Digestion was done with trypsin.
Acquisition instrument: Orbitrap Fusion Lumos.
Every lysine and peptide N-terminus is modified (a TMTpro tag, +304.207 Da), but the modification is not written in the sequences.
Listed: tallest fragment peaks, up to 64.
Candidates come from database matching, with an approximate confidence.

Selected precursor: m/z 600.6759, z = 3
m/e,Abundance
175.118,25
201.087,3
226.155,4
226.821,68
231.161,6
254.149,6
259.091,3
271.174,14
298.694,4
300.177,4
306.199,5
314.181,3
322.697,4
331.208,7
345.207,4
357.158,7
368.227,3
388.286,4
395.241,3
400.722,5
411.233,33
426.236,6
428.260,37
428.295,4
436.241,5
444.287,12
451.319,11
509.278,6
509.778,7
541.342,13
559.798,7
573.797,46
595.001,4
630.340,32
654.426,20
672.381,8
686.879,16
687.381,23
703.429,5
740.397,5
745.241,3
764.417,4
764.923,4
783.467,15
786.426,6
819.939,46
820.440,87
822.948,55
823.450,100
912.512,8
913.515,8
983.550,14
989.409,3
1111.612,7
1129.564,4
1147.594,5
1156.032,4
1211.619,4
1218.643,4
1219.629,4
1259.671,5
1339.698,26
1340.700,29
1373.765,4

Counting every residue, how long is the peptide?
A total of 13 residues.

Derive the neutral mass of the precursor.
1799.006 Da, where the mass equals 3 times (m/z − 1.00728).

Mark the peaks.
y1	175.118
b1^2	231.161
internal-PGV	254.149
y5^2	271.174
y3-NH3	314.181
y3	331.208
b3^2	345.207
internal-PMQ	357.158
b4-NH3^2	400.722
y4-NH3	411.233
y4	428.260
b5-NH3^2	436.241
b6^2	509.278
b6^2 isotope	509.778
y5	541.342
b7^2	573.797
precursor-NH3^3	595.001
b8^2	630.340
y6	654.426
b3-NH3	672.381
b9^2	686.879
b9^2 isotope	687.381
y7	783.467
y8	912.512
y8 isotope	913.515
y9	983.550
y10	1111.612
b7-NH3	1129.564
b8	1259.671
y12	1339.698
y12 isotope	1340.700

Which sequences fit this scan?
- RPMQAEELLPGVR - 0.99

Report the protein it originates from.
Ribosomal RNA small subunit methyltransferase J (rsmJ, Q6MQB7), residues 224 to 236.

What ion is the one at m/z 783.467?
The peak at m/z 783.467 is the ion y7, which here means the last 7 residues (ELLPGVR), charge 1+.

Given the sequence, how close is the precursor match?
+0.6 ppm, based on a calculated m/z of 600.6756.

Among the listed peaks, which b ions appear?
b1, b3, b6, b7, b8 and b9.